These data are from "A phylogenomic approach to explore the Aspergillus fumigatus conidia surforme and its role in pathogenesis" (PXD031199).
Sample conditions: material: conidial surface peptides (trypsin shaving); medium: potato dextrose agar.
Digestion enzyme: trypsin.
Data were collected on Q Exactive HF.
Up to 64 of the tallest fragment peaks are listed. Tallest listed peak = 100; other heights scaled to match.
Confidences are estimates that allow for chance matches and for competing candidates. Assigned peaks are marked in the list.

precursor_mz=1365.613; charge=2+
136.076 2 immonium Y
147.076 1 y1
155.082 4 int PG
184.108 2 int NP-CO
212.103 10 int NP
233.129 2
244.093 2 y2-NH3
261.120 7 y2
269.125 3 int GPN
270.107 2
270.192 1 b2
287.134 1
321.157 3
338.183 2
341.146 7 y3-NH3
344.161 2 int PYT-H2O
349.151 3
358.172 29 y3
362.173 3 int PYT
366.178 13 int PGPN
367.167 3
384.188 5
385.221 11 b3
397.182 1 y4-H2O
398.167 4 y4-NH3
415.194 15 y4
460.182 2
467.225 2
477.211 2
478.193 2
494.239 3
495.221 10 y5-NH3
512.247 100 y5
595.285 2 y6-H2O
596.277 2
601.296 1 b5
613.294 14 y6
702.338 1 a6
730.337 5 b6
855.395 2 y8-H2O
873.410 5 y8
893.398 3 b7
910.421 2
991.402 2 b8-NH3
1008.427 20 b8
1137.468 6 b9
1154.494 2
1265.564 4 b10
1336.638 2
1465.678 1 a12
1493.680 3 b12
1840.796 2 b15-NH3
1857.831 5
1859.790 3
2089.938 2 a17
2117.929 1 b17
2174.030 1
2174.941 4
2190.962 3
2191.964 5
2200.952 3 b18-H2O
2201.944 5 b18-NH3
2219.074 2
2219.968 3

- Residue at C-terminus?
  Residue: glutamine (Q).

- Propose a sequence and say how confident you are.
  RLDESEYDEKVEYSNPYTPGPNQ
Estimated confidence: high, 99%
Other contenders: none in contention

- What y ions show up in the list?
  y1, y2, y3, y4, y5, y6 and y8.

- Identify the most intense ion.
  m/z 512.247 is assigned as y5, that is, the last 5 residues (PGPNQ), charge 1+.